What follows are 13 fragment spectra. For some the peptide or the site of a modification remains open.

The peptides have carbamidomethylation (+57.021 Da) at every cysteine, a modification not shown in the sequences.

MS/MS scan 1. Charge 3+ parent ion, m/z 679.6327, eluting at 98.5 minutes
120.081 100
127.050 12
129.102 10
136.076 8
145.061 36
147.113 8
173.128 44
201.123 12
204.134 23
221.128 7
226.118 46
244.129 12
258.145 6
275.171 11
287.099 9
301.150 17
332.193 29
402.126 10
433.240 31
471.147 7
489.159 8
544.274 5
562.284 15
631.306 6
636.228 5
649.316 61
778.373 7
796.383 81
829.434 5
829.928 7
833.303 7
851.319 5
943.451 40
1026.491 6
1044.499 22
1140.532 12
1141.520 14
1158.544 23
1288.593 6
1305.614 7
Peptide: unknown
Measured neutral mass: 2035.876 Da

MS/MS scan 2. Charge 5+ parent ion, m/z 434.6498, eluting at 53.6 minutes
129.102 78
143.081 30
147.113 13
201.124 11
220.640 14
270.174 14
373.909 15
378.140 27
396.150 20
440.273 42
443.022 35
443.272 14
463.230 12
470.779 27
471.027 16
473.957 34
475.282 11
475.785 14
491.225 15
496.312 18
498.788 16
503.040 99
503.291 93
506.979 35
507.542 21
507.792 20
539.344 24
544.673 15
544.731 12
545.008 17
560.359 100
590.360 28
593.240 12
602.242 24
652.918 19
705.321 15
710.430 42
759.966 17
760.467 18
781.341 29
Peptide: unidentified
Measured neutral mass: 2168.213 Da

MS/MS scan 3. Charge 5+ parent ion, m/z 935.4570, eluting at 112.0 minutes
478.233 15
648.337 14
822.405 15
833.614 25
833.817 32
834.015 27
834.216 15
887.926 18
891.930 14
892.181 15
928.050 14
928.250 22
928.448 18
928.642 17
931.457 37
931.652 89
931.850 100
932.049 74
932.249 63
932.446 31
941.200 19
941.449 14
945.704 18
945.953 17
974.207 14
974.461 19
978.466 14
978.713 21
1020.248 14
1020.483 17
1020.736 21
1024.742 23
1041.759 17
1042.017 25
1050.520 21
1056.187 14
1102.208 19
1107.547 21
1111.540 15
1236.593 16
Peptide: no reliable match
Measured neutral mass: 4672.249 Da

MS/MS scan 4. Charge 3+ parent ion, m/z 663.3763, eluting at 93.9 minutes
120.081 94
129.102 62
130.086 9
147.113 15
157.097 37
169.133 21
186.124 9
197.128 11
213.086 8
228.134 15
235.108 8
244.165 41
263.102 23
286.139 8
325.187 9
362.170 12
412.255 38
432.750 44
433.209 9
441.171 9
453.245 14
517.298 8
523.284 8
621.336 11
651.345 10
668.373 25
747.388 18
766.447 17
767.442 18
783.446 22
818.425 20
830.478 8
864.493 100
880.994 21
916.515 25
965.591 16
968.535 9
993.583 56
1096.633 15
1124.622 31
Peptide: no confident match
Measured neutral mass: 1987.107 Da

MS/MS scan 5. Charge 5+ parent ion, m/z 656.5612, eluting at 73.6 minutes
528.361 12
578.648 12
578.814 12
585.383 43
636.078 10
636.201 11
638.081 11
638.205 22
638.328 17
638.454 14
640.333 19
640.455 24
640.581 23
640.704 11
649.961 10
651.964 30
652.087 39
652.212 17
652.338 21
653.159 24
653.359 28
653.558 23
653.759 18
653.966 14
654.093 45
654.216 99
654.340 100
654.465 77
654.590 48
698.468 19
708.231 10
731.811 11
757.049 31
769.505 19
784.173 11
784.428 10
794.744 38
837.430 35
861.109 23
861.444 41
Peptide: no confident match
Measured neutral mass: 3277.770 Da

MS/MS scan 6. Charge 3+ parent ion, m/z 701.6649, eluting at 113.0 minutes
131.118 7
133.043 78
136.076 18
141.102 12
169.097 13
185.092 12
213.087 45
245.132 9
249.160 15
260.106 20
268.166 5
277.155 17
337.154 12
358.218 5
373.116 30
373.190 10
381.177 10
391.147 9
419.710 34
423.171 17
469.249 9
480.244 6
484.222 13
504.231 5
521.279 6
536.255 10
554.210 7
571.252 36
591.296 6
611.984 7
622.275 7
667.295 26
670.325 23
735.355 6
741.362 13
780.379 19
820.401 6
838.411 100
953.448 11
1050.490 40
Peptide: not identified
Measured neutral mass: 2101.973 Da

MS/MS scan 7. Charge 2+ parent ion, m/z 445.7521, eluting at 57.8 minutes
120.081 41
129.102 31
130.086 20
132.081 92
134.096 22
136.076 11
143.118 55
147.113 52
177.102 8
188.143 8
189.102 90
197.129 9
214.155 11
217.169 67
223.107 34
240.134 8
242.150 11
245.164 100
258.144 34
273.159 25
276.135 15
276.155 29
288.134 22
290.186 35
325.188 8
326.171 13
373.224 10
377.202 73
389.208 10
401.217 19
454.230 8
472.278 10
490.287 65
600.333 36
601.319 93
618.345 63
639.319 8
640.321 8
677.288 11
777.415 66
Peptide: no peptide assigned
Measured neutral mass: 889.490 Da

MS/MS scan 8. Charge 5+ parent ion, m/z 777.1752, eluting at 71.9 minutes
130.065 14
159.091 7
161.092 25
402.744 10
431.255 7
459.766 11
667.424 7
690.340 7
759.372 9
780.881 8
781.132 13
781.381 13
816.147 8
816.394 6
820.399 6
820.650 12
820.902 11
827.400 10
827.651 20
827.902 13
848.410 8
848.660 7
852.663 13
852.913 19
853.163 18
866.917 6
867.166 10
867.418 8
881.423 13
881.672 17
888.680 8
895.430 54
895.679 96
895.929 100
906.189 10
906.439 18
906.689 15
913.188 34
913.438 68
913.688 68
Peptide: no peptide assigned
Measured neutral mass: 3880.840 Da

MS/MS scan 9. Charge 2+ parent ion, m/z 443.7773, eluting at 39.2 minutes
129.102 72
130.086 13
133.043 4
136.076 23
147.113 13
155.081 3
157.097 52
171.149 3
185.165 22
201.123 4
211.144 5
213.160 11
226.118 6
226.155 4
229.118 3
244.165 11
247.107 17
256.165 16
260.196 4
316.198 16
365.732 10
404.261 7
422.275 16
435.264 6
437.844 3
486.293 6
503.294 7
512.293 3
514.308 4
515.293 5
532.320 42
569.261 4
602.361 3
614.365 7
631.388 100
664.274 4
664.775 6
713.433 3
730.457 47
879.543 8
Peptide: no peptide assigned
Measured neutral mass: 885.540 Da

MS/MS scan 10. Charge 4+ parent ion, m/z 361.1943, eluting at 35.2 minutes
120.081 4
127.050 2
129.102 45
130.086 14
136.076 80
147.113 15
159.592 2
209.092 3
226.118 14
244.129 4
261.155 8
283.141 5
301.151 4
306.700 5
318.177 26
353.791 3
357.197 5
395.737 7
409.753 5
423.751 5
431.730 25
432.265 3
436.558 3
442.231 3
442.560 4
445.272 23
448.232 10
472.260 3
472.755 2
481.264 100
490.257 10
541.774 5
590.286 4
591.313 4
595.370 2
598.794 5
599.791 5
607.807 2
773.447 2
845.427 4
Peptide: VTRVRFSDYGNK
Confidence in the match: 98%
Mods: none
Elemental formula: C63H100N20O19
Error: +0.5 ppm
Measured neutral mass: 1440.748 Da
Peak assignments:
120.081 4 imm F
127.050 2 ?
129.102 45 y1-H2O
130.086 14 y1-NH3
136.076 80 imm Y
147.113 15 y1
159.592 2 y3^2+
209.092 3 ?
226.118 14 ?
244.129 4 y2-NH3
261.155 8 y2
283.141 5 ?
301.151 4 y3-NH3
306.700 5 b5^2+
318.177 26 y3
353.791 3 ?
357.197 5 ?
395.737 7 ?
409.753 5 ?
423.751 5 b7^2+
431.730 25 ?
432.265 3 ?
436.558 3 ?
442.231 3 ?
442.560 4 ?
445.272 23 ?
448.232 10 y11^3+
472.260 3 b8-H2O^2+
472.755 2 b8-NH3^2+
481.264 100 b8^2+
490.257 10 ?
541.774 5 ?
590.286 4 ?
591.313 4 ?
595.370 2 b5-NH3
598.794 5 ?
599.791 5 ?
607.807 2 ?
773.447 2 ?
845.427 4 ?

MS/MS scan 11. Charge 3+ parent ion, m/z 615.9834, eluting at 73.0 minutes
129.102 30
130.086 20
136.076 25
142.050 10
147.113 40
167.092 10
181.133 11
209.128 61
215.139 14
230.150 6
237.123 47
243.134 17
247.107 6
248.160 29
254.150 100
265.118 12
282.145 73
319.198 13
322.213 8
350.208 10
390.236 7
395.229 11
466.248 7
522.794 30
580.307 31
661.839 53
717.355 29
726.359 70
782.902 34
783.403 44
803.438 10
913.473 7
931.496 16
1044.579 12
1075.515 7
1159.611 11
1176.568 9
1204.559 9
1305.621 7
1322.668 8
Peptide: no peptide assigned
Measured neutral mass: 1844.928 Da

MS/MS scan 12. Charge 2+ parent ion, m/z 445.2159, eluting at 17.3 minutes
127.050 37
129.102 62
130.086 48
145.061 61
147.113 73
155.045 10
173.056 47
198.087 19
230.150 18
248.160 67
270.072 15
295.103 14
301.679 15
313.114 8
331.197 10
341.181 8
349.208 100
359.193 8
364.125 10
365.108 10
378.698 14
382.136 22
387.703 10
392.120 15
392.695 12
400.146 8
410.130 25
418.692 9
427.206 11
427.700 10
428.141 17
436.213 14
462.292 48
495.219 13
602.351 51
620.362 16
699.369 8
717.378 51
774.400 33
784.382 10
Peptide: no confident match
Measured neutral mass: 888.417 Da

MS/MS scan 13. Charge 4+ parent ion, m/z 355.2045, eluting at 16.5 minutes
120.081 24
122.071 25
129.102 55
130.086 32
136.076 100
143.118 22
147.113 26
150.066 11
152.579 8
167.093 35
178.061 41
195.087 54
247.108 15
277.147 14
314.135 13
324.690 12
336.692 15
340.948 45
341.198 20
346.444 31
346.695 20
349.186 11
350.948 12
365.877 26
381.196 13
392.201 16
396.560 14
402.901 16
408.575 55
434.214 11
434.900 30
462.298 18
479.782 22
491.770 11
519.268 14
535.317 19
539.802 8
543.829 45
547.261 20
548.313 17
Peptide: GHHYTRHLRLK
Confidence in the match: 75%
Other possibilities: anything else (prob. 25%)
Measured neutral mass: 1416.789 Da
Peak assignments:
120.081 24 ?
122.071 25 ?
129.102 55 y1-H2O
130.086 32 y1-NH3
136.076 100 imm Y
143.118 22 ?
147.113 26 y1
150.066 11 ?
152.579 8 ?
167.093 35 a2
178.061 41 ?
195.087 54 b2
247.108 15 ?
277.147 14 ?
314.135 13 b3-H2O
324.690 12 ?
336.692 15 ?
340.948 45 y10^4+
341.198 20 y10^4+ iso1
346.444 31 ?
346.695 20 ?
349.186 11 ?
350.948 12 prec-NH3^4+
365.877 26 ?
381.196 13 ?
392.201 16 ?
396.560 14 ?
402.901 16 ?
408.575 55 y9^3+
434.214 11 ?
434.900 30 ?
462.298 18 y7^2+
479.782 22 ?
491.770 11 ?
519.268 14 ?
535.317 19 y8-NH3^2+
539.802 8 ?
543.829 45 y8^2+
547.261 20 ?
548.313 17 ?

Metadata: The sample was taken from Trichoplusia ni. Sample conditions: strain: High Five cells; material: purified recombinant human UBR4/KCMF1/CALM1 complex with copurified insect proteins; extract: HisTrap affinity and size-exclusion purification. Protease: trypsin. For these measurements the instrument was Orbitrap Exploris 480 and fragmentation was done by HCD.